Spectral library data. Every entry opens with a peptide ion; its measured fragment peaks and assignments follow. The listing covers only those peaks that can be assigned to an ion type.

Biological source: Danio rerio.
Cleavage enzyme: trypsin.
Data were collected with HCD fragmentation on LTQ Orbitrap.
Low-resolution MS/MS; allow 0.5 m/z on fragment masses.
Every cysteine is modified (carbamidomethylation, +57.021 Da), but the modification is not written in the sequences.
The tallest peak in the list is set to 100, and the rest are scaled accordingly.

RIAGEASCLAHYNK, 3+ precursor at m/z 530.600
527.26 <100> <b(5)>
598.34 <97> <b(6)>
632.30 <82> <y(5)>
845.30 <81> <b(8)>
129.13 <64> <a(1) or y(1)-H2O>
561.22 <56> <y(4)>
722.53 <56> <b(13)^2>
1029.49 <49> <b(10)>
685.37 <47> <b(7)>
136.05 <46> <Y immonium>
424.27 <44> <y(3)>
147.10 <43> <y(1)>
496.78 <42> <y(8)^2>
261.23 <34> <y(2)>
745.44 <31> <y(6)>
633.31 <30> <y(5) iso1>
373.29 <27> <y(6)^2>
846.32 <26> <b(8) iso1>
1030.50 <24> <b(10) iso1>
342.95 <24> <b(7)^2>
Estimated confidence: secure, 99%

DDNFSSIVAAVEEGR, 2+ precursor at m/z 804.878
830.48 <100> <y(8)>
1117.56 <81> <y(11)>
731.30 <62> <y(7)>
1030.54 <46> <y(10)>
1118.46 <37> <y(11) iso1>
345.09 <37> <b(3)>
660.32 <33> <y(6)>
490.21 <27> <y(4)>
943.45 <25> <y(9)>
831.43 <23> <y(8) iso1>
1031.50 <17> <y(10) iso1>
944.55 <17> <y(9) iso1>
589.30 <15> <y(5)>
661.28 <15> <y(6) iso1>
732.26 <12> <y(7) iso1>
231.16 <12> <b(2)>
464.16 <10> <a(4)>
Estimated confidence: secure, 99%